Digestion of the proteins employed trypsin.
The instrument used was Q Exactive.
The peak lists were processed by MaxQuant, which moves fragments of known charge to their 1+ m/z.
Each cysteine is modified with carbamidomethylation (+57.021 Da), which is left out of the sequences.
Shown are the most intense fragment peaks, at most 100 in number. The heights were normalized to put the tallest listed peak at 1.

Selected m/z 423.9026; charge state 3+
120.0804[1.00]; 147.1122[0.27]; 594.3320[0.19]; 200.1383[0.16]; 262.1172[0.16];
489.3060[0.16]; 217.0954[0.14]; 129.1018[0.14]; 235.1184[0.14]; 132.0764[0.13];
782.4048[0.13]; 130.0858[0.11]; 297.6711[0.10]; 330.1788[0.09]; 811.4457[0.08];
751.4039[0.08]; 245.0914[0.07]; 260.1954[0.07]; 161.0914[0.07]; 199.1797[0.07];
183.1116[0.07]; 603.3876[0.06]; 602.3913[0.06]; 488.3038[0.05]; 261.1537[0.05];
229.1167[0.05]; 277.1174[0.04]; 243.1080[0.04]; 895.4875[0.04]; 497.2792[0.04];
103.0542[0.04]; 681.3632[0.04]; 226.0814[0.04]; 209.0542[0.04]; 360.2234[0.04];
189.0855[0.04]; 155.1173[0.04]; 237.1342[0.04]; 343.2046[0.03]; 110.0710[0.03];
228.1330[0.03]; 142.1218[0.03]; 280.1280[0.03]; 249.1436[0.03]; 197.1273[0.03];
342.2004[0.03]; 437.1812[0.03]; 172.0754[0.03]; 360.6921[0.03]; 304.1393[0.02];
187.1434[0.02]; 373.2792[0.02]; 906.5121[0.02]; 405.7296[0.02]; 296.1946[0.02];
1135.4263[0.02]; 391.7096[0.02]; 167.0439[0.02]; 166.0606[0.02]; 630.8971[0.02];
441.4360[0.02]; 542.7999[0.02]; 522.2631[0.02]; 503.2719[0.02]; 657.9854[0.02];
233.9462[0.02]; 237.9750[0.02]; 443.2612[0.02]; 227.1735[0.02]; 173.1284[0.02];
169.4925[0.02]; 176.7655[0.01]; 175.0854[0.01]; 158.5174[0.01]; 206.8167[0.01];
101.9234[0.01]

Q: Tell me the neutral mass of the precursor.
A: Take the m/z, subtract 1.00728, multiply what remains by 3, and you get 1268.686 Da.

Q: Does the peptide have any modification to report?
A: No modification to report.

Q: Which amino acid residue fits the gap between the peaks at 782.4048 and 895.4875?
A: The gap amounts to 113.0827; the matching residue is leucine or isoleucine (L/I) at residue mass 113.0841.

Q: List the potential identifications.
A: {"FNILTSPHVNK": "99%"}

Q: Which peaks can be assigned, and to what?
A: {"110.0710": "Imm-H", "120.0804": "Imm-F", "129.1018": "y1-H2O", "130.0858": "y1-NH3", "147.1122": "y1", "161.0914": "int TS-CO", "189.0855": "int TS", "199.1797": "int IL-CO", "200.1383": "int NI-CO", "227.1735": "int IL", "228.1330": "int NI", "235.1184": "int PH", "237.1342": "int HV", "245.0914": "b2-NH3", "249.1436": "y4++", "261.1537": "y2", "262.1172": "b2", "297.6711": "y5++", "360.2234": "y3", "391.7096": "y7++", "497.2792": "y4", "594.3320": "y5", "681.3632": "y6", "782.4048": "y7", "895.4875": "y8"}

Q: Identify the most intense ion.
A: m/z 120.0804, ion Imm-F, the immonium ion of phenylalanine.

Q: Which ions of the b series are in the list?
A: b2.